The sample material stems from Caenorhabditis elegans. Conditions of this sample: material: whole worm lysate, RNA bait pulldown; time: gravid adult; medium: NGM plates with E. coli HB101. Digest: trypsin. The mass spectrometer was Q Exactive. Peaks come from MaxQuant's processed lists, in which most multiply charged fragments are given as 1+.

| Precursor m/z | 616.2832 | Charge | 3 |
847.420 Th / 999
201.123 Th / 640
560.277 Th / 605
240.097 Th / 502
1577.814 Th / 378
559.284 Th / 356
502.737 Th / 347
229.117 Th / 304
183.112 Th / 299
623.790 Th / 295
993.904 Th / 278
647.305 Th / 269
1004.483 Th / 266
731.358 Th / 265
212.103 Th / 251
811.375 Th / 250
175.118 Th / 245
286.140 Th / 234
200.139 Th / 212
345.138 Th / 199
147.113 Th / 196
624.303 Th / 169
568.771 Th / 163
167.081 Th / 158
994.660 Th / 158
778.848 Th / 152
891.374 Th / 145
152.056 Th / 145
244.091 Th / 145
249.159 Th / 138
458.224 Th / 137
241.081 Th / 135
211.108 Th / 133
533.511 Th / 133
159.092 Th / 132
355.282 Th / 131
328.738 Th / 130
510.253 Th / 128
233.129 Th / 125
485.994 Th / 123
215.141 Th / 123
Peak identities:
240.097  b(2)-H2O
559.284  y(9)^2+
502.737  y(8)^2+
623.790  y(10)^2+
647.305  y(5)
731.358  y(12)^2+
175.118  y(1)
345.138  internal-TNE
891.374  y(7)
458.224  internal-TNEL
241.081  b(2)-NH3
510.253  y(4)
Peptide candidates:
#1 EQQTNELLDEHGFMR (confident)
PTMs: none; Molecular formula: C77H119N23O28S; Share of listed intensity explained: 30%; Bonds covered: 8 of 14; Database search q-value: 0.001; Species: Caenorhabditis elegans; Precursor neutral mass: 1845.828 Da